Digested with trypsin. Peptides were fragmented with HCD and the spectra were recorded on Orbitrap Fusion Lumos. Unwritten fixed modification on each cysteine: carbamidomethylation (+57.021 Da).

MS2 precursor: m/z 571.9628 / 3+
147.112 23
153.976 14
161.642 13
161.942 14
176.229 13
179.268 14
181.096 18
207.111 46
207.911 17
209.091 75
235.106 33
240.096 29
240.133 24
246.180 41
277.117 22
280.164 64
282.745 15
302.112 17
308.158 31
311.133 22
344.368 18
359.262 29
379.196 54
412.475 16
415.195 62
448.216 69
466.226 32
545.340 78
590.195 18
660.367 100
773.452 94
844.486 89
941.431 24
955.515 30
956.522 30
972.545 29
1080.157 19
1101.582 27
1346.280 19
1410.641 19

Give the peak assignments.
147.112 y_1
246.180 y_2
359.262 y_3
545.340 y_4
660.367 y_5
773.452 y_6
844.486 y_7
972.545 y_8
1101.582 y_9
209.091 b_2
308.158 b_3
379.196 b_4
466.226 b_5
941.431 b_9
955.515 y_8-NH3
448.216 b_5-H2O
181.096 a_2
280.164 a_3
207.111 internal SF-CO
235.106 internal SF
277.117 internal FE
302.112 internal DW
415.195 internal LDW
956.522 y_8-NH3 iso1

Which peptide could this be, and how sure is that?
  [Gln->pyro-Glu]-QPVASFEQALDWLVK - 99%

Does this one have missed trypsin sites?
None present.

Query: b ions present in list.
b2, b3, b4, b5 and b9.

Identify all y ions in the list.
y1, y2, y3, y4, y5, y6, y7, y8 and y9.